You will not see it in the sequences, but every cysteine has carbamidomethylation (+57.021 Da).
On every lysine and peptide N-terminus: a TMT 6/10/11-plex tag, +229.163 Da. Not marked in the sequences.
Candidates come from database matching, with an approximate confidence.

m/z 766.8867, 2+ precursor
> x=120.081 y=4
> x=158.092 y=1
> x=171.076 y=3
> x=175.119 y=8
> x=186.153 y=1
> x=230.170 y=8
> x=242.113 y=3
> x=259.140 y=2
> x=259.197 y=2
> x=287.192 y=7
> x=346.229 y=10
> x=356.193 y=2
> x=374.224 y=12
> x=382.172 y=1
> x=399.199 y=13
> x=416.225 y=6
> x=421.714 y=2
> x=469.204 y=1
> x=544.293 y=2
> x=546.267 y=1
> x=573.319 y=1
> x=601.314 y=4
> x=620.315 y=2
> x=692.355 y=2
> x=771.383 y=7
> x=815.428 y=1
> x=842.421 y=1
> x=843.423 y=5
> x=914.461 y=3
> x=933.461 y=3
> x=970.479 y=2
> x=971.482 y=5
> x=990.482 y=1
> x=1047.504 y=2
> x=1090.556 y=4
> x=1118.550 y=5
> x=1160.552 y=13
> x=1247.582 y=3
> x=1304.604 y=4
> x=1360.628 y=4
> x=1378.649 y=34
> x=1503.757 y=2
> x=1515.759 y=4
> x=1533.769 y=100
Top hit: GSP[+15.9949]GGP[+15.9949]GAAGFP[+15.9949]GAR
Confidence: moderate
Measured neutral mass: 1531.759 Da
Assignments: {"y4-NH3": 399.20, "b2": 374.22, "a2": 346.23, "whole tag": 230.17, "y1": 175.12, "b7": 771.38, "b1": 287.19, "y4": 416.23, "b5": 601.31, "F immonium": 120.08, "int. P[+15.9949]GA": 242.11, "y6": 620.32, "a1": 259.20, "b10": 970.48, "b4": 544.29, "y1-NH3": 158.09, "b8": 842.42, "int. P[+15.9949]GGP[+15.9949]GA": 469.20, "a5": 573.32, "y5-NH3": 546.27}

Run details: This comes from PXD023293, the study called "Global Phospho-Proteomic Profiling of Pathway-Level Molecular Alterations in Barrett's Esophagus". Organism(s): Homo sapiens. Recorded for this sample: material: esophageal biopsy; multiplexed: Barrett's esophagus, paired adjacent normal and non-Barrett's control biopsies. enzyme=trypsin. What were the spectra measured on? Q Exactive HF-X. Peaks come from MaxQuant's processed lists, in which most multiply charged fragments are given as 1+.